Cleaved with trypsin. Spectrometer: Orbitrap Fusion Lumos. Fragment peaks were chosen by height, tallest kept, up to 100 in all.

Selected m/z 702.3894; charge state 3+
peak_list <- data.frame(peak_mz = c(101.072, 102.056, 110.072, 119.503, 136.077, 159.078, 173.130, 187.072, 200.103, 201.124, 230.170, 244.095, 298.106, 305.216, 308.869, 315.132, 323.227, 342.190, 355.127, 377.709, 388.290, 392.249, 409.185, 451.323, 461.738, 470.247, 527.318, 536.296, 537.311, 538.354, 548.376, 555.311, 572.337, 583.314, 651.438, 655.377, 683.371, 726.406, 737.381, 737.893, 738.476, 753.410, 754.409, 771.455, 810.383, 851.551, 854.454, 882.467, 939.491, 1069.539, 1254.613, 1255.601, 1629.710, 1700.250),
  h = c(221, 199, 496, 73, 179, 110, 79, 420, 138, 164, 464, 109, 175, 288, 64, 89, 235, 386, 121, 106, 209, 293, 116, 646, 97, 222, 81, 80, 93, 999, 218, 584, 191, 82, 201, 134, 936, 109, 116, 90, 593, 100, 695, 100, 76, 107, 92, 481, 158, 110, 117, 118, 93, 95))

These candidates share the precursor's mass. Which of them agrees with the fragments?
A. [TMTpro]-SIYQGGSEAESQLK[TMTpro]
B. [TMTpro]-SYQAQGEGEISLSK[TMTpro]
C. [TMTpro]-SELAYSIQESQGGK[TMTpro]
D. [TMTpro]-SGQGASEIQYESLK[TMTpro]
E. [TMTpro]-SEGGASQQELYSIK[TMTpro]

[TMTpro]-SYQAQGEGEISLSK[TMTpro], option B. The b and y ions that match come to 2 for A, 12 for B, 2 for C, 4 for D and 3 for E.

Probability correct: 99%
Labelled peaks:
* 451.323 = y1 +K[TMTpro]
* 538.354 = y2 +S
* 651.438 = y3 +L
* 738.476 = y4 +S
* 851.551 = y5 +I
* 392.249 = b1 +[TMTpro]-S
* 555.311 = b2 +Y
* 683.371 = b3 +Q
* 754.409 = b4 +A
* 882.467 = b5 +Q
* 939.491 = b6 +G
* 1254.613 = b9 +EGE
* 737.381 = b4-NH3
* 527.318 = a2
* 655.377 = a3
* 159.078 = GE-CO internal
* 173.130 = IS-CO internal
* 187.072 = GE internal
* 200.103 = QA internal
* 201.124 = IS internal
* 244.095 = GEG internal
* 315.132 = QGE internal
* 101.072 = immonium Q
* 102.056 = immonium E
* 136.077 = immonium Y
* 305.216 = cleaved tag